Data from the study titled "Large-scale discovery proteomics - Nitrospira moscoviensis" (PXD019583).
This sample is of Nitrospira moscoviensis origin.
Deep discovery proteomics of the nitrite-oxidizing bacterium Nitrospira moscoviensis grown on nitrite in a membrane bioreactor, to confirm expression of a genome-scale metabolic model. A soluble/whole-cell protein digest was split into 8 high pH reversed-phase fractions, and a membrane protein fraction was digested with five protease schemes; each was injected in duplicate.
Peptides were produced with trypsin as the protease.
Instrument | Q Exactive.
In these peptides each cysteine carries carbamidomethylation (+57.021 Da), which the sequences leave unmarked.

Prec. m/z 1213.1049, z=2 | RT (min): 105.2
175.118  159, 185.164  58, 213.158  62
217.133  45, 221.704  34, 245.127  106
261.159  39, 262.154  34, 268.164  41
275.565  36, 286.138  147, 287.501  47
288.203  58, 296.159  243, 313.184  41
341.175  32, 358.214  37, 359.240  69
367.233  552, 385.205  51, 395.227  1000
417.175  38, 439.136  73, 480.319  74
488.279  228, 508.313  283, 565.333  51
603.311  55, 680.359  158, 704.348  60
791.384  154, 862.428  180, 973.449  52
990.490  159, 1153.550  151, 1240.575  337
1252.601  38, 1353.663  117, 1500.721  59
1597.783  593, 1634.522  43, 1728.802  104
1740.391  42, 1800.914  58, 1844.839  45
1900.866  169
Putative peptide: QALVIGDMPFLSYQASTDEALR, firm, 99%
Theoretical neutral mass: 2424.1995 Da
Mass error: -1.8 ppm
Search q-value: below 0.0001
Stretches of unproven order: Q1-L3, V4-I5, G6-D7
Peak assignments:
175.118 → y1
185.164 → internal-LV-CO
213.158 → internal-LV
217.133 → internal-PF-CO
245.127 → internal-PF
261.159 → internal-FL
286.138 → internal-IGD
288.203 → y2
296.159 → b3-NH3
313.184 → b3
359.240 → y3
385.205 → internal-VIGD
395.227 → b4-NH3
417.175 → internal-IGDM
488.279 → y4
508.313 → b5-NH3
565.333 → b6-NH3
603.311 → y5
680.359 → b7-NH3
704.348 → y6
791.384 → y7
862.428 → y8
973.449 → y9-NH3
990.490 → y9
1153.550 → y10
1240.575 → y11
1353.663 → y12
1500.721 → y13
1597.783 → y14
1728.802 → y15
1900.866 → y17